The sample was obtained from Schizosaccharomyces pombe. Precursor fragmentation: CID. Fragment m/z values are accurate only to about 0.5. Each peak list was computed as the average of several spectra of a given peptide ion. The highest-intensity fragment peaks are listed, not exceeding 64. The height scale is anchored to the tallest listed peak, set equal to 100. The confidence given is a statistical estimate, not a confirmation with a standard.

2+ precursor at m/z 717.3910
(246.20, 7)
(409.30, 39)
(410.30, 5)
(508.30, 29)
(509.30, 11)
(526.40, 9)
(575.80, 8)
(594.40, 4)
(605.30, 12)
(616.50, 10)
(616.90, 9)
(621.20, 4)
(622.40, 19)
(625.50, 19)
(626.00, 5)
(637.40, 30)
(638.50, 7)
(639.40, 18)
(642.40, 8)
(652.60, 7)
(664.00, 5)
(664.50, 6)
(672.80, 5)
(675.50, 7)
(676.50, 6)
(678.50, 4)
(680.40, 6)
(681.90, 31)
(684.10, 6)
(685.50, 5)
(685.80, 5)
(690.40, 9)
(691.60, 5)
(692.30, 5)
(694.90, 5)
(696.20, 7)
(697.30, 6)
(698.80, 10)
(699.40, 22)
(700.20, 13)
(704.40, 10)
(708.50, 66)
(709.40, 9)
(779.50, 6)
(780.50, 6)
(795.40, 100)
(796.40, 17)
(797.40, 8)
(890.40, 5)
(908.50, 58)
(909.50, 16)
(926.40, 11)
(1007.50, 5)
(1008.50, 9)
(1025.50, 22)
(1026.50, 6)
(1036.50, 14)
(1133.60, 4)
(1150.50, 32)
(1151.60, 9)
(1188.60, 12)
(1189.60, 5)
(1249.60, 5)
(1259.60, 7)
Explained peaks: 795.40 = y_7+, 908.50 = y_8+, 409.30 = y_3+, 1150.50 = y_10+, 681.90 = y_12++, 637.40 = y_5+, 508.30 = y_4+ or b_5-H2O+, 1025.50 = b_10+, 622.40 = b_6-NH3+, 625.50 = y_11++, 639.40 = b_6+, 796.40 = y_7+ isotope, 1036.50 = y_9+, 1188.60 = b_11+, 926.40 = b_9+, 616.50 = y_11-H2O++, 526.40 = b_5+, 1008.50 = b_10-NH3+, 1151.60 = y_10+ isotope, 690.40 = y_6-H2O+, 575.80 = y_10++, 1259.60 = b_12+, 638.50 = y_5+ isotope, 246.20 = y_2+, 1026.50 = b_10+ isotope, 780.50 = b_8-NH3+, 779.50 = b_8-H2O+, 1007.50 = b_10-H2O+, 1249.60 = y_11+, 410.30 = y_3+ isotope, 1189.60 = b_11+ isotope, 890.40 = y_8-H2O+, 1133.60 = y_10-NH3+
Peptide call: ALVNQLSAEVYAR
Estimated confidence: firm, 99%
PTMs: none
Cleavages seen: 11 of 12
Protein: Uncharacterized helicase C694.02 (SPAC694.02, Q9P7T8)
Residues: 791-803
Order taken from the database: S7-A8